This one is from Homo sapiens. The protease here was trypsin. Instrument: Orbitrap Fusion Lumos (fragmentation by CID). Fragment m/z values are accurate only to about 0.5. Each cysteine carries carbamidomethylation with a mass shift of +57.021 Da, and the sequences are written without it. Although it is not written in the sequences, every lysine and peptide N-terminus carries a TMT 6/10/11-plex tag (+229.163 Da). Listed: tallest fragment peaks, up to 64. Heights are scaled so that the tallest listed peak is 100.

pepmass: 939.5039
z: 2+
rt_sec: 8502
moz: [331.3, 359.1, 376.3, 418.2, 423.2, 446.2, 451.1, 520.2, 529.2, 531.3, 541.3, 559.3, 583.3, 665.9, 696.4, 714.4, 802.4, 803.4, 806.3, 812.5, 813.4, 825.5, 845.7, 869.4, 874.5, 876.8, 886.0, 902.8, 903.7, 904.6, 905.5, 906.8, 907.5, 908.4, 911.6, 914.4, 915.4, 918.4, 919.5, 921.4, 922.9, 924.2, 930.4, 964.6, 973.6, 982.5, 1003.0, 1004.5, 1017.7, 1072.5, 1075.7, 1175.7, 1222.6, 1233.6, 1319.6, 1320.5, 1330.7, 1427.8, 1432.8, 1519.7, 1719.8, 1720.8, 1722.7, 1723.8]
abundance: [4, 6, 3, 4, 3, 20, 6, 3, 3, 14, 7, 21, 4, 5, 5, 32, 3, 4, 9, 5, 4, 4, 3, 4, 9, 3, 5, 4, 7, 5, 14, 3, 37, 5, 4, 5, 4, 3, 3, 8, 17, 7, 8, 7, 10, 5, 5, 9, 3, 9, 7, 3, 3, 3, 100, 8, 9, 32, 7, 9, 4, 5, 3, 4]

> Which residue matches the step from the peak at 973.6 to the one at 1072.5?
Subtraction gives 98.9, which matches the residue mass of valine (V) (99.1).

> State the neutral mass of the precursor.
By the relation M = (m/z − 1.00728) × 2, M is 1876.993 Da.

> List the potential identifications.
1. ESIPFAVVGSCEVVR (99%)

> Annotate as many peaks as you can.
806.3 y7
905.5 y8
1004.5 y9
1075.7 y10
1222.6 y11
1319.6 y12
1432.8 y13
1519.7 y14
359.1 b1
446.2 b2
559.3 b3
803.4 b5
874.5 b6
973.6 b7
1072.5 b8
541.3 b3-H2O
331.3 a1
418.2 a2
531.3 a3
930.4 parent-H2O^2
1320.5 y12 13C